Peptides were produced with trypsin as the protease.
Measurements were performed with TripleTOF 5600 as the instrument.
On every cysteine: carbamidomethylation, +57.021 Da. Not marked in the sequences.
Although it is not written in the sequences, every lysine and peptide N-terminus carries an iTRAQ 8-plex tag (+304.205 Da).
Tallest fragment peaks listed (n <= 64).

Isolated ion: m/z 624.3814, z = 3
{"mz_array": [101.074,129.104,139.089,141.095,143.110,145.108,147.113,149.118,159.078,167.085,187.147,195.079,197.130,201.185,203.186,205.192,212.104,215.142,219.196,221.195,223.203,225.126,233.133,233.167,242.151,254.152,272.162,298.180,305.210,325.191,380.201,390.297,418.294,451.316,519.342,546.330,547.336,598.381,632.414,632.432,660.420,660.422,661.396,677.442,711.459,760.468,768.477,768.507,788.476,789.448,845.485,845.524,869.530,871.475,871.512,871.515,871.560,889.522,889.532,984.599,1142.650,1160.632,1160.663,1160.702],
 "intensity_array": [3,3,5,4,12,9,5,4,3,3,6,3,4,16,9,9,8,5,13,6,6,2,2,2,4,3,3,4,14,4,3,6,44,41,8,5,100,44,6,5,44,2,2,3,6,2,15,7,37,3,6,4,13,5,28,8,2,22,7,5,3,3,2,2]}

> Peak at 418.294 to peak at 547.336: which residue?
They sit 129.042 apart, and that matches glutamate (E) (residue mass 129.043).

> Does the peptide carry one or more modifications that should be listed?
None to report.

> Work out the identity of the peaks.
y1+: 451.316
y2+: 598.381
y3+: 711.459
y4+: 768.507
y5+: 869.530
b1+: 418.294
b2+: 547.336
b3+: 660.422
b4+: 788.476
b5+: 889.532
b8+: 1160.702
b5-H2O+: 871.515
b6-H2O+: 984.599
b8-H2O+: 1142.650
a1+: 390.297
a2+: 519.342
a3+: 632.432
IQ internal: 242.151
whole tag: 305.210

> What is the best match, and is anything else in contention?
1. IEIQTLTGLFK (near certain, 99%)

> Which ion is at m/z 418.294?
What appears at m/z 418.294 is b1+, namely the first residue (I), charge 1+.

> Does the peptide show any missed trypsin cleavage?
No.

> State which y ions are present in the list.
y1, y2, y3, y4 and y5.

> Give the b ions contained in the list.
b1, b2, b3, b4, b5 and b8.